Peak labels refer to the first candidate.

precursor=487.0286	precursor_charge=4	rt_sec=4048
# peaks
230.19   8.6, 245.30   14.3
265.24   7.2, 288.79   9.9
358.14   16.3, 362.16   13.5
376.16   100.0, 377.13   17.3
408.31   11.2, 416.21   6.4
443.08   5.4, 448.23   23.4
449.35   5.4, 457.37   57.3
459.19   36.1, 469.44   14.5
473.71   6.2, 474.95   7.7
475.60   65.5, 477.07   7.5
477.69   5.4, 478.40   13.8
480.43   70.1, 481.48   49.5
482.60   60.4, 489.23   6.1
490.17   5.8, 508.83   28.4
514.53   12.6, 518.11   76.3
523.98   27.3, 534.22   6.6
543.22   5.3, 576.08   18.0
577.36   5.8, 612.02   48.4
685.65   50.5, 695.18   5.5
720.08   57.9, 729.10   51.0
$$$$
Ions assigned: y1 376.16, parent-H2O⁴⁺ 482.60, b10-H2O²⁺ 720.08, b9³⁺ 457.37, b10²⁺ 729.10, b9²⁺ 685.65, b8²⁺ 612.02, y1 13C 377.13, y1-H2O 358.14, y2²⁺ 245.30, y4²⁺ 362.16, b8³⁺ 408.31, y3²⁺ 288.79, y2 489.23, y9²⁺ 695.18
Proposed peptide: (tmt)-MPVPHHFFFSLK(tmt)
Probability: 0.98
Mods: a TMT 6/10/11-plex tag on the N-terminus and a TMT 6/10/11-plex tag on K12; Monoisotopic mass: 1944.0850 Da; Matched intensity: 50%; Bond coverage: 5 of 11; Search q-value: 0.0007; Protein's organism: Mus musculus; Order taken from the database: M1-V3, P4-F8

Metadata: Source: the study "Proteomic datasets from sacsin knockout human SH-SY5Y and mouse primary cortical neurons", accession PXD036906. Organism(s): Mus musculus. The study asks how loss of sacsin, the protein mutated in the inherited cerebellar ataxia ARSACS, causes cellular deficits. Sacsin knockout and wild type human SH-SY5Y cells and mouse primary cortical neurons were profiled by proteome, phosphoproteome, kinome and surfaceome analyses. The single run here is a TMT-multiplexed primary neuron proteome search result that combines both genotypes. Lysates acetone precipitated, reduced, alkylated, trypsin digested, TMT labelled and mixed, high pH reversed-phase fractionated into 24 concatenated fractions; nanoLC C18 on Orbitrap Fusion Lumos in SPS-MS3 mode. Protease used: trypsin. Fragmentation was done with CID. Low-resolution MS/MS; allow 0.5 m/z on fragment masses.